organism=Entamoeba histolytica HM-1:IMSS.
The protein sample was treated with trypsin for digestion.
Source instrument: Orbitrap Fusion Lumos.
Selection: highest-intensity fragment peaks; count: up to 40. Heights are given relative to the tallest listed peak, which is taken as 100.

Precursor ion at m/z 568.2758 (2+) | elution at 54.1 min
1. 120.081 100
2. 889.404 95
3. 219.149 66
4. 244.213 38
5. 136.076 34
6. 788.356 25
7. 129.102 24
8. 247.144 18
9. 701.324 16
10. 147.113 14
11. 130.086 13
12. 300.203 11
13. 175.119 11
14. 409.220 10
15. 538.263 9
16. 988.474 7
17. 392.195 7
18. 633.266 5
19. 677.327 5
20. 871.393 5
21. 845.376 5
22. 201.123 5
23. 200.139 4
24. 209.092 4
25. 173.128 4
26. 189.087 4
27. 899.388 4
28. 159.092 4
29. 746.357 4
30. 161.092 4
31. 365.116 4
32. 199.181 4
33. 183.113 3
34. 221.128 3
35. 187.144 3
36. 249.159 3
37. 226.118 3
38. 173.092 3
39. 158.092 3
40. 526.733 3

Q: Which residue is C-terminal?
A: That is arginine (R).

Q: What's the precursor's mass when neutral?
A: Subtract 1.00728 from the m/z and multiply the result by 2: 1134.537 Da.

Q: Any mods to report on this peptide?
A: No, nothing to report.

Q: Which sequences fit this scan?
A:
1. FVTSYESFR (99%)

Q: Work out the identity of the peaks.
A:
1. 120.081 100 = imm(F)
2. 889.404 95 = y7
3. 219.149 66 = a2
4. 244.213 38 = ?
5. 136.076 34 = imm(Y)
6. 788.356 25 = y6
7. 129.102 24 = ?
8. 247.144 18 = b2
9. 701.324 16 = y5
10. 147.113 14 = ?
11. 130.086 13 = ?
12. 300.203 11 = ?
13. 175.119 11 = y1
14. 409.220 10 = y3
15. 538.263 9 = y4
16. 988.474 7 = y8
17. 392.195 7 = y3-NH3
18. 633.266 5 = ?
19. 677.327 5 = ?
20. 871.393 5 = y7-H2O
21. 845.376 5 = ?
22. 201.123 5 = internal VT
23. 200.139 4 = ?
24. 209.092 4 = ?
25. 173.128 4 = internal VT-CO
26. 189.087 4 = internal TS
27. 899.388 4 = ?
28. 159.092 4 = ?
29. 746.357 4 = ?
30. 161.092 4 = internal TS-CO
31. 365.116 4 = ?
32. 199.181 4 = ?
33. 183.113 3 = internal VT-H2O
34. 221.128 3 = ?
35. 187.144 3 = ?
36. 249.159 3 = ?
37. 226.118 3 = ?
38. 173.092 3 = ?
39. 158.092 3 = y1-NH3
40. 526.733 3 = ?

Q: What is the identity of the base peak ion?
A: That peak, m/z 120.081, is imm(F): the immonium ion of phenylalanine.

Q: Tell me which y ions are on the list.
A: y1, y3, y4, y5, y6, y7 and y8.

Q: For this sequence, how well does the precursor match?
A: The theoretical m/z is 568.2746, which gives an error of +2.2 ppm.

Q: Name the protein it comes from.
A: Ras guanine nucleotide exchange factor, putative (EHI_131260, C4LXJ2), residues 859 to 867.